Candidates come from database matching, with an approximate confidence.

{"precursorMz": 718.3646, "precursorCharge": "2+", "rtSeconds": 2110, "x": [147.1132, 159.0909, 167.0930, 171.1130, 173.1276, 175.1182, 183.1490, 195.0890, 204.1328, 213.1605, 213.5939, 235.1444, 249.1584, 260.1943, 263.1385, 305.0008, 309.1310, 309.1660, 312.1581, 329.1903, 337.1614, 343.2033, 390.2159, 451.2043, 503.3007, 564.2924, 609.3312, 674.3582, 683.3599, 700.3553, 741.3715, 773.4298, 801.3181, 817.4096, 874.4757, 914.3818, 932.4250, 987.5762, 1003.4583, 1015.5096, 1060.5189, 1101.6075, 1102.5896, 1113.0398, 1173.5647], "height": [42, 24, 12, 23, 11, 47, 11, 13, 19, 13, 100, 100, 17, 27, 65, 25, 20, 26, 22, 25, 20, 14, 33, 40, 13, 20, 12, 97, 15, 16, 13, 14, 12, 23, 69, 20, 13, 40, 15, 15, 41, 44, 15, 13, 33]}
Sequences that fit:
#1 VYLGADHAGYELK (99%)
Modified residues: none; Formula: C66H98N16O20; Calculated mass: 1434.7143 Da; Mass error: +0.2 ppm; Backbone bonds with an ion: 6 of 12; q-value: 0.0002; Taxon: Mycobacterium tuberculosis; Observed mass: 1434.715 Da; Stretches of unproven order: V1-Y2, G4-D6, H7-A8, G9-E11
Fragment ions: 235.14 [a2]; 263.14 [b2]; 147.11 [y1]; 1060.52 [y10]; 260.19 [y2]; 817.41 [y7]; 609.33 [y5]

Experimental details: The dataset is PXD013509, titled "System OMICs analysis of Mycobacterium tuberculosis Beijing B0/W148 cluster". The sample was sourced from Mycobacterium tuberculosis. Sample conditions: material: cells; medium: Middlebrook 7H9 with OADC; extract: whole-cell lysate, in-gel trypsin digest. The proteins had been digested by trypsin. The peptides were measured on Q Exactive.